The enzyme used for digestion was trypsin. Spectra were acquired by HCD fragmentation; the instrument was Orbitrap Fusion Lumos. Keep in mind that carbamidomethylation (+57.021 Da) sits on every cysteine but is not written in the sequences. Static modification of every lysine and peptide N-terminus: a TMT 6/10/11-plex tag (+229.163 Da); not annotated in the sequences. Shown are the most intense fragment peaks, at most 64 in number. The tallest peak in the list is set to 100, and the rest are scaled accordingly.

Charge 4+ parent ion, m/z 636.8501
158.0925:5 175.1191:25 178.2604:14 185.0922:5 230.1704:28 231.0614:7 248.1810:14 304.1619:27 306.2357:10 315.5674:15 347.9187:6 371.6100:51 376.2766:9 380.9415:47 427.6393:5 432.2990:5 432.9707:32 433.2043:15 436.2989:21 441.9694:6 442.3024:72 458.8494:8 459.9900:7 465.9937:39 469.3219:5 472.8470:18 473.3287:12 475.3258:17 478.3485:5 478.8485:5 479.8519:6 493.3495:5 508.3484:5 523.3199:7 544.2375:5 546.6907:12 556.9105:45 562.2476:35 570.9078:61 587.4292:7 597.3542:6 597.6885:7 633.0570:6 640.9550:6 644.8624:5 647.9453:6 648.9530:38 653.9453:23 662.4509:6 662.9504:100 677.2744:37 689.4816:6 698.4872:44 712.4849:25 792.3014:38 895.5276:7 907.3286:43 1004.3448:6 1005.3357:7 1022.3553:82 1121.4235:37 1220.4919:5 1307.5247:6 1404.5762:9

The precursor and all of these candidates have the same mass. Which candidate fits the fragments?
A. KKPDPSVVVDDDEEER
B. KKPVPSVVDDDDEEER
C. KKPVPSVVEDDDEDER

KKPVPSVVDDDDEEER, candidate B. Ion matches (b and y): 12 for A, 24 for B and 18 for C.

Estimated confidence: 0.99
Fragment matches: 158.09 (y1-NH3) | 175.12 (y1) | 185.09 (PS internal) | 230.17 (cleaved tag) | 231.06 (DD internal) | 304.16 (y2) | 315.57 (b2^3) | 347.92 (b3^3) | 380.94 (b4^3) | 433.20 (y3) | 442.30 (b6^3) | 472.85 (b2^2) | 475.33 (b7^3) | 508.35 (b8^3) | 544.24 (y4-H2O) | 546.69 (b9^3) | 562.25 (y4) | 570.91 (b4^2) | 587.43 (b1) | 653.95 (b6-H2O^2) | 662.95 (b6^2) | 677.27 (y5) | 712.48 (b7^2) | 792.30 (y6) | 907.33 (y7) | 1004.34 (y8-H2O) | 1005.34 (y8-NH3) | 1022.36 (y8) | 1121.42 (y9) | 1220.49 (y10) | 1307.52 (y11) | 1404.58 (y12)